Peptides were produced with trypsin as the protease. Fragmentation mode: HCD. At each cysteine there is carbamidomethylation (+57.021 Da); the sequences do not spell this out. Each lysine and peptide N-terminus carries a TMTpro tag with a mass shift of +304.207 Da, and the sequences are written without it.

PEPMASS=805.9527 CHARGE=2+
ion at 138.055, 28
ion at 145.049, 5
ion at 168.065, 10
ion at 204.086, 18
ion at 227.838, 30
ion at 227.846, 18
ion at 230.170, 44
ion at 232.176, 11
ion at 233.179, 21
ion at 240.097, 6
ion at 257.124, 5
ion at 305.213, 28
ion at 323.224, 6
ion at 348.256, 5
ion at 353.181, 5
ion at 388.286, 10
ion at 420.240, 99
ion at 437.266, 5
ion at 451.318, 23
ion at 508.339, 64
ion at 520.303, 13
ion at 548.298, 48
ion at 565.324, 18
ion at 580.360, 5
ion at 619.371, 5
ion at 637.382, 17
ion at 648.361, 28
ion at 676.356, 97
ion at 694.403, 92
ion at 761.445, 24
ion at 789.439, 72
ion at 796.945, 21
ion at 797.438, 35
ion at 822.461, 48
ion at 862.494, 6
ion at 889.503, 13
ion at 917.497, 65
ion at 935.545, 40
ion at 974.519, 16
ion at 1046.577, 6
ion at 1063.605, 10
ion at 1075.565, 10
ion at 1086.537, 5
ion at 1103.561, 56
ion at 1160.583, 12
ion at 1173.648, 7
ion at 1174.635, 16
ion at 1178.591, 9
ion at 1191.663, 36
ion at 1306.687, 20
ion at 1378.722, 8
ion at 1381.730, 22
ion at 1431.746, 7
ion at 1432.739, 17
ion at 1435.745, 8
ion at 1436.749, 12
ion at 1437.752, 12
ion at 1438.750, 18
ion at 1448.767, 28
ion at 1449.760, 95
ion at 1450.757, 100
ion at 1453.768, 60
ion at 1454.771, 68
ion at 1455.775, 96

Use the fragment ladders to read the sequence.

A precursor at m/z 805.9527 with charge 2+ means a neutral mass of 1609.891 Da.

y ions read from the C-terminal end; the starting point is water plus a proton (19.018):
y1 451.318: +432.300 = K(+304.21)
y2 508.339: +57.021 = G
y3 637.382: +129.043 = E
y4 694.403: +57.021 = G
y5 822.461: +128.058 = Q
y6 935.545: +113.084 = L/I
y7 1063.605: +128.060 = Q
y8 1191.663: +128.058 = Q
Whole peptide (MH+) minus the last y ion: 419.24 = D with the terminal +304.21

Series: b; read from: N-terminus; start: a proton (1.007):
b1 420.240: +419.233 = D with the terminal +304.21
b2 548.298: +128.058 = Q
b3 676.356: +128.058 = Q
b4 789.439: +113.083 = L/I
b5 917.497: +128.058 = Q
b6 974.519: +57.022 = G
b7 1103.561: +129.042 = E
b8 1160.583: +57.022 = G
Whole peptide (MH+, less water) minus the last b ion: 432.30 = K(+304.21)

The peptide DQQLQGEGK is the match, with a theoretical mass of 1609.892 Da. The ladders do not distinguish L from I.

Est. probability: 99%
Peaks accounted for:
b1	420.24
b3	676.36
y4	694.40
b4	789.44
b5	917.50
y2	508.34
b7	1103.56
y5	822.46
b2	548.30
y6	935.55
y8	1191.66
precursor-NH3++	797.44
a3	648.36
intact tag	305.21
a4	761.45
y1	451.32
precursor-H2O++	796.95
y3	637.38
y8-NH3	1174.64
b6	974.52
a2	520.30
a5	889.50
b8	1160.58
a7	1075.57
y7	1063.61
y8-H2O	1173.65
y7-NH3	1046.58
y3-H2O	619.37
b7-NH3	1086.54
internal-QQ	257.12